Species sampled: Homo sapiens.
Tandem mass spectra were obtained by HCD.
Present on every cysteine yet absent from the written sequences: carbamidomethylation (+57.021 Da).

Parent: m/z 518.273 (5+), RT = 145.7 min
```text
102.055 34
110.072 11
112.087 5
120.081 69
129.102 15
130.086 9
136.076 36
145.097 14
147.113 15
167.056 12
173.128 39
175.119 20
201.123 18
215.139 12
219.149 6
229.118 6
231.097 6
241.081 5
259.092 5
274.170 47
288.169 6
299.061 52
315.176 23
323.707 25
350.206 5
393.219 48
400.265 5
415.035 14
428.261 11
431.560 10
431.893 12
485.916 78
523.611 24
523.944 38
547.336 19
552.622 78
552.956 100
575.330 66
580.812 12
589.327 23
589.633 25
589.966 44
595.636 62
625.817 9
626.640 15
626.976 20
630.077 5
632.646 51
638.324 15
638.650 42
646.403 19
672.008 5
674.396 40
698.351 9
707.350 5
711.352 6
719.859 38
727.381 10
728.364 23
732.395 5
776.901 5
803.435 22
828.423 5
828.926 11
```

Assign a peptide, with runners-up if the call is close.
ASRIFVEESIYDEFVRRSVER
Match probability: 99%
Not ruled out: none close

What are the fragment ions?
175.119 → y1
350.206 → y8(3+)
589.327 → y9(2+)
393.219 → y9(3+)
431.560 → y10(3+)
728.364 → y11(2+)
485.916 → y11(3+)
523.611 → y12(3+)
828.423 → y13(2+)
552.622 → y13(3+)
595.636 → y14(3+)
638.650 → y15(3+)
315.176 → b3
428.261 → b4
575.330 → b5
288.169 → b5(2+)
674.396 → b6
803.435 → b7
580.812 → y9-NH3(2+)
638.324 → y10-NH3(2+)
719.859 → y11-NH3(2+)
400.265 → a4
547.336 → a5
646.403 → a6
173.128 → int(SI-CO)
201.123 → int(SI)
229.118 → int(VE)
231.097 → int(EE-CO)
241.081 → int(EE-H2O)
259.092 → int(EE)
102.055 → imm(E)
112.087 → imm(R-NH3)
120.081 → imm(F)
136.076 → imm(Y)
431.893 → y10(3+) M+1
523.944 → y12(3+) M+1
552.956 → y13(3+) M+1

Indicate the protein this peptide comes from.
Aldehyde dehydrogenase 1A1 (ALDH1A1, P00352), residues 306 to 326.

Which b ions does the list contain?
b3, b4, b5, b6 and b7.